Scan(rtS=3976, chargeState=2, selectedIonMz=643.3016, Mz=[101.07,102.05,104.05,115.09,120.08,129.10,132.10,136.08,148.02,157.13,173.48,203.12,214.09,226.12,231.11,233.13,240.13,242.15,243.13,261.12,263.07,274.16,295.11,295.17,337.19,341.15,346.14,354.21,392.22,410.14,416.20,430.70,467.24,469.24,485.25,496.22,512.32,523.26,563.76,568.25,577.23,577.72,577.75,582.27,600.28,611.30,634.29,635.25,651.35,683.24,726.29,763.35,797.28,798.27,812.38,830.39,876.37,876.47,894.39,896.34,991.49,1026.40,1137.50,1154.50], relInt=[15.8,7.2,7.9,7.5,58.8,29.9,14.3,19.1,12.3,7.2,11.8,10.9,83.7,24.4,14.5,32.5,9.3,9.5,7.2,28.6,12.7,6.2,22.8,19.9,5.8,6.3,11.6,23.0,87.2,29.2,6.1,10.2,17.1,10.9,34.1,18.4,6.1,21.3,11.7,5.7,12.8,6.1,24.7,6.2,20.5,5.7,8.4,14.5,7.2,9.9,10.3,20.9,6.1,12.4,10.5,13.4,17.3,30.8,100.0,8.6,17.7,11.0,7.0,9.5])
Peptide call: FM[Oxidation]DPQKMPYL
Reliability: 99%
Chemical formula: C59H88N12O16S2 | Matched intensity: 67% | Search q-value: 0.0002 | Order taken from the database: F1-M2, P4-Q5
Assignments: imm(Q) at 101.07, imm(M) at 104.05, imm(F) at 120.08, y1 at 132.10, imm(Y) at 136.08, int(PQ) at 226.12, b2-CH4SO at 231.11, int(PY-CO) at 233.13, int(PY) at 261.12, int(M[Oxidation]D) at 263.07, b2 at 295.11, y2 at 295.17, int(DPQ) at 341.15, b3-CH4SO at 346.14, int(PQK) at 354.21, y3 at 392.22, b3 at 410.14, int(DPQK) at 469.24, int(PQKM) at 485.25, b8^2+ at 496.22, y4 at 523.26, b9^2+ at 577.75, precursor-CH4SO^2+ at 611.30, precursor-H2O^2+ at 634.29, b5 at 635.25, y5 at 651.35, b6 at 763.35, b7-CH4SO at 830.39, b7-H2O at 876.37, y7 at 876.47, b7 at 894.39, y8 at 991.49, b9 at 1154.50

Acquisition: Organism: Homo sapiens. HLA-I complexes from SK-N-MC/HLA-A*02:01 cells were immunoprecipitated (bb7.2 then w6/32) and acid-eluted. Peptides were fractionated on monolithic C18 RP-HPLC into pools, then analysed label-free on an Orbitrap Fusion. Sample details: run type: fraction series; strain: SK-N-MC expressing HLA-A*02:01; material: cells; health: Ewing sarcoma; treatment: interferon gamma; dose: 100 IU/mL; time: 24 h; extract: HLA class I peptides (bb7.2 immunoprecipitation); fraction: 5. Measurement was carried out with no protease digestion. Note that the data were acquired on Orbitrap Fusion with HCD fragmentation.